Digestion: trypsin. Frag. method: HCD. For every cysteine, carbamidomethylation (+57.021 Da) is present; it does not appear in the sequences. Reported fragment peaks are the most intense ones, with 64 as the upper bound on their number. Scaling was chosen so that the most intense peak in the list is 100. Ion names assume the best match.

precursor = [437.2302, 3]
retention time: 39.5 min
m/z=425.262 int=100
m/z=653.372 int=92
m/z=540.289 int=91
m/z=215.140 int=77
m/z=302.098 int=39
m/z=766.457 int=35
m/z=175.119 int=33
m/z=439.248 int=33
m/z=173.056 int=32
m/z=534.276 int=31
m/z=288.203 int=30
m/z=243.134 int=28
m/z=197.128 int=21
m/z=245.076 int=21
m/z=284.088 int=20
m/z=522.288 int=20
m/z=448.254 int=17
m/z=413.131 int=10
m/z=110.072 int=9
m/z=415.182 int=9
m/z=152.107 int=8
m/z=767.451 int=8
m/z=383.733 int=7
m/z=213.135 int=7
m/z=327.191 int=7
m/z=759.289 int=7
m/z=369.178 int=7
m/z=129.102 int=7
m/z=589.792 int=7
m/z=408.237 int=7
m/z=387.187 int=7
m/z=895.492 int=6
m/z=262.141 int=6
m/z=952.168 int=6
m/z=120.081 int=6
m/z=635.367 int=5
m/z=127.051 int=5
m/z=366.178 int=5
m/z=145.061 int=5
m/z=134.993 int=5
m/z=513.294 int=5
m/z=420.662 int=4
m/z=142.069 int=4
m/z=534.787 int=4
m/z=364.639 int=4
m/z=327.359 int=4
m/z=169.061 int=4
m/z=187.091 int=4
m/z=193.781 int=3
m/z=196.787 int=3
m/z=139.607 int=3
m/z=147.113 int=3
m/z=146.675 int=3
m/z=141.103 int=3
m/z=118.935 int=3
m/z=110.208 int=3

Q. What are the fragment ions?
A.
175.119 y1 +R
288.203 y2 +L
425.262 y3 +H
213.135 y3++
540.289 y4 +D
653.372 y5 +L
327.191 y5++
766.457 y6 +L
383.733 y6++
895.492 y7 +E
448.254 y7++
534.276 y9++ +GD
243.134 b2 +LE
415.182 b4 +GD
408.237 y3-NH3
635.367 y5-H2O
439.248 y7-H2O++
589.792 y10-H2O++
215.140 a2
387.187 a4
145.061 internal-GD-CO
173.056 internal-GD
245.076 internal-DE
284.088 internal-EGD-H2O
302.098 internal-EGD
366.178 internal-LDH
110.072 imm. H

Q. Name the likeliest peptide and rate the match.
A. {"LEGDELLDHLR": "99%"}